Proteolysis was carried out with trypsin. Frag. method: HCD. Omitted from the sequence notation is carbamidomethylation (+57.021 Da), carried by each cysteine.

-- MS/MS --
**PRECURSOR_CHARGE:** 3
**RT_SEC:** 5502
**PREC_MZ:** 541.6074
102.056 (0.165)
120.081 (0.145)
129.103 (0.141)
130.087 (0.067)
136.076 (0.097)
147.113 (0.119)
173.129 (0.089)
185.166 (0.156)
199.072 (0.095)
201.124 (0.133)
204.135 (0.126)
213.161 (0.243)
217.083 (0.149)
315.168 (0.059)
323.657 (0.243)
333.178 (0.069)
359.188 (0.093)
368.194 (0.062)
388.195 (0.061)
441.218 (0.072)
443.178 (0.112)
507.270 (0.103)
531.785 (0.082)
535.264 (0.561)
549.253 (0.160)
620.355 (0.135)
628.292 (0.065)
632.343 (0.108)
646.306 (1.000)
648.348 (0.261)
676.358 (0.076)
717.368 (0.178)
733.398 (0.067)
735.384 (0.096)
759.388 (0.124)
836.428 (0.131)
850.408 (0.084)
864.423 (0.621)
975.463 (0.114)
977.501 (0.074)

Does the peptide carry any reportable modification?
Negative.

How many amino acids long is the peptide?
Residue count: 15.

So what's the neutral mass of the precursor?
1621.800 Da = 3 × (m/z − 1.00728).

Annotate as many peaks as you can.
ion	m/z
y1 +K	147.113
y2 +G	204.135
y3 +E	333.178
y5 +SE	549.253
y6 +P	646.306
y6^2+	323.657
y7 +L	759.388
y9 +SE	975.463
b4	388.195
b5 +F	535.264
b6 +I	648.348
b7 +S	735.384
b7^2+	368.194
b8 +E	864.423
b9 +L	977.501
y1-H2O	129.103
y1-NH3	130.087
y3-H2O	315.168
y6-H2O	628.292
b7-H2O	717.368
b7-H2O^2+	359.188
a5	507.270
a6	620.355
a8	836.428
internal IS-CO	173.129
internal SE-H2O	199.072
internal IS	201.124
internal SE	217.083
internal PSEE	443.178
immonium E	102.056
immonium F	120.081

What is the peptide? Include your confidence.
RSSGFISELPSEEGK (prob. 99%)

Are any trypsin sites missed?
Number missed: 1, directly after R1.

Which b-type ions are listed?
b4, b5, b6, b7, b8 and b9.